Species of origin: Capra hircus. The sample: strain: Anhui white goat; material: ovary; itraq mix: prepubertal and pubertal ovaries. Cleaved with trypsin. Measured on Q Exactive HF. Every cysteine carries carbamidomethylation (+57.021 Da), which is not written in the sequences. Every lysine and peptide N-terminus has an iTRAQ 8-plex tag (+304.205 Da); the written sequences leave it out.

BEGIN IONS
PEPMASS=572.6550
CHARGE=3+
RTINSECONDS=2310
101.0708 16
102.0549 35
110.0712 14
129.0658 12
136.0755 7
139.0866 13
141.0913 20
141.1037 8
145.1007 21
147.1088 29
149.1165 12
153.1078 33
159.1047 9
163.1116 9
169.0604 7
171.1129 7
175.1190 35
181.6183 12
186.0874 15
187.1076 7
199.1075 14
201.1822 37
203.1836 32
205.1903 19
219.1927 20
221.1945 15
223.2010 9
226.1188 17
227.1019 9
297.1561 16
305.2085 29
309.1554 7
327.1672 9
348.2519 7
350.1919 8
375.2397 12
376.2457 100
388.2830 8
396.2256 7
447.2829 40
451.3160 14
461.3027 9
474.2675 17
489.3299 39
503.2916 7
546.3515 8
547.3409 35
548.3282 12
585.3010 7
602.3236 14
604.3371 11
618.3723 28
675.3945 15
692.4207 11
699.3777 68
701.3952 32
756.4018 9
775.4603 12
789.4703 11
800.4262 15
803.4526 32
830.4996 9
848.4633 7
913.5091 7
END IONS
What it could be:
#1 ALEGQLTPQAVER: 0.99
Modifications: only the fixed ones
Mass error: -5.2 ppm
Bonds covered: 10 of 12
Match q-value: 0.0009
Order not fixed by the main ion series: A10-E12
Peak identities:
| m/z | ion |
|---|---|
| 175.1190 | y1 |
| 474.2675 | y4 |
| 602.3236 | y5 |
| 699.3777 | y6 |
| 350.1919 | y6^2 |
| 800.4262 | y7 |
| 913.5091 | y8 |
| 376.2457 | b1 |
| 489.3299 | b2 |
| 618.3723 | b3 |
| 675.3945 | b4 |
| 803.4526 | b5 |
| 585.3010 | y5-17 |
| 348.2519 | a1 |
| 775.4603 | a5 |
| 297.1561 | internal PQA |
| 309.1554 | internal TPQ-18 |
| 327.1672 | internal TPQ |
| 396.2256 | internal PQAV |
| 101.0708 | immonium Q |
| 102.0549 | immonium E |